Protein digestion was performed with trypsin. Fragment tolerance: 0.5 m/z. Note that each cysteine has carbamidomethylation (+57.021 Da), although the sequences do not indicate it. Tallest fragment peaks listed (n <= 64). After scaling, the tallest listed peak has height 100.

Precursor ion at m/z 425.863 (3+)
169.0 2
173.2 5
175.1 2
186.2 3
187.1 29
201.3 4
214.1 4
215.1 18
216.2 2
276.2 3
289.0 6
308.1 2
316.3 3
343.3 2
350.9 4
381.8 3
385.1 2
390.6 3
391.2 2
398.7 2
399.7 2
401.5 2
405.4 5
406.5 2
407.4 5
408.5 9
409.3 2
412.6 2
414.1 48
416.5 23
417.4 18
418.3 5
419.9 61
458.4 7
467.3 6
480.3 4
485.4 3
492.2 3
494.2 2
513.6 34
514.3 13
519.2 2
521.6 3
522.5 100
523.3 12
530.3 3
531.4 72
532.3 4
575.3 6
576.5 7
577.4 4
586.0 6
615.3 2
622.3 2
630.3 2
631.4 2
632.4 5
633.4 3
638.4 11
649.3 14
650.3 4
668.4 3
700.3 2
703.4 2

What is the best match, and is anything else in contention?
* DVQHYGGTENR - 99%

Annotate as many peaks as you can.
175.1 -> y1 | 187.1 -> a2 | 215.1 -> b2 | 343.3 -> b3 | 419.9 -> precursor-H2O+++ | 480.3 -> b4 | 522.5 -> y9-H2O++ | 531.4 -> y9++ | 700.3 -> b6

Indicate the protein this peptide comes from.
Neutral alpha-glucosidase AB (CGI_10028648, K1RB91), residues 550 to 560 (other genes whose proteins hold it: 1).

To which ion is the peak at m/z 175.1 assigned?
m/z 175.1 corresponds to y1, i.e. the last residue (R), charge 1+.

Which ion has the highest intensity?
At m/z 522.5 the ion is y9-H2O++, which denotes the last 9 residues (QHYGGTENR), charge 2+ after loss of water.